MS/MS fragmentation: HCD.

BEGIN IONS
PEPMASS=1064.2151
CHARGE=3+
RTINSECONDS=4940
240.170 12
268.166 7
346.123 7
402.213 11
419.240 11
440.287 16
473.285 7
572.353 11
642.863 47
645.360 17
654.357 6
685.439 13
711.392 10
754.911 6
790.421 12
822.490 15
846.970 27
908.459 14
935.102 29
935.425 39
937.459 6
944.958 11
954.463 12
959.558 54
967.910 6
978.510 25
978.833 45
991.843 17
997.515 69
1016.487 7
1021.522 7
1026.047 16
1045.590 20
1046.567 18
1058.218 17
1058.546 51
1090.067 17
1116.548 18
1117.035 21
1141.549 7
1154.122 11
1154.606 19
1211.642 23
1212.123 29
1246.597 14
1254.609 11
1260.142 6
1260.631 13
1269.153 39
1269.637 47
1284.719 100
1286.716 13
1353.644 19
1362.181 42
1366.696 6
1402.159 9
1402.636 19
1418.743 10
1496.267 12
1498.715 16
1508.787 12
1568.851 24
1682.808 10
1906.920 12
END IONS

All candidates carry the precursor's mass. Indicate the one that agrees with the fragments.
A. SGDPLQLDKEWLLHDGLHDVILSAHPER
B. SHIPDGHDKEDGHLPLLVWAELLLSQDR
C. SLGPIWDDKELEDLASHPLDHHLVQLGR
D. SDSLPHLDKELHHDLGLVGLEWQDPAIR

SLGPIWDDKELEDLASHPLDHHLVQLGR (C). Matched b and y ions per candidate: 1 for A, 1 for B, 24 for C and 2 for D.

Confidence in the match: confident, 99%
Ion assignments: y4 (473.29), y5 (572.35), y6 (685.44), y7 (822.49), y8 (959.56), y11 (1284.72), y11(2+) (642.86), y12(2+) (711.39), y13 (1508.79), y13(2+) (754.91), y14(2+) (790.42), y15(2+) (846.97), y19(2+) (1090.07), y20(2+) (1154.12), y21(2+) (1211.64), y22(2+) (1269.15), y23(2+) (1362.18), y24(2+) (1418.74), y25(3+) (978.51), y26(3+) (997.52), b6 (654.36), b10 (1141.55), b13 (1498.72), b15 (1682.81), b17 (1906.92), b20(2+) (1116.55), y22-18(2+) (1260.14), y22-17(2+) (1260.63), b17-18(2+) (944.96), parent-18(3+) (1058.22), parent-17(3+) (1058.55), LGP internal (268.17)